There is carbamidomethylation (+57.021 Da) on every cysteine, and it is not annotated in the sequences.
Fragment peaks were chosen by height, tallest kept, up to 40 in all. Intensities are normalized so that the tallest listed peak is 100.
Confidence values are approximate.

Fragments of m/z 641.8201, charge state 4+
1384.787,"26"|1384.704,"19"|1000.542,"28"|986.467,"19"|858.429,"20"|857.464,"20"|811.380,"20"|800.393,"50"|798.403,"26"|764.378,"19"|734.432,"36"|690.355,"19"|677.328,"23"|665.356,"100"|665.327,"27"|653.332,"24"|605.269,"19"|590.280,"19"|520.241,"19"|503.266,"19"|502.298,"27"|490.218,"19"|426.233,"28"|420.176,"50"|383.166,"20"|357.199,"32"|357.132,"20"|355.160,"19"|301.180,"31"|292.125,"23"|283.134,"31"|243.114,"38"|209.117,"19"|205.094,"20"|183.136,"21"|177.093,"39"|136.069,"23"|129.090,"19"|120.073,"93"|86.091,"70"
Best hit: GFLNQFTEDKPTLNFFYQQVK
Probability correct: 0.60
Fragment ions: 205.09 -> b2 | 502.30 -> y4 | 665.36 -> y5 | 1384.70 -> y11

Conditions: The sample under study is from Homo sapiens. The sample: strain: induced pluripotent stem cell line 606A1, passage 46; material: cell lysate. Peptides were generated by digestion with trypsin. Tandem mass spectra were obtained on TripleTOF 5600.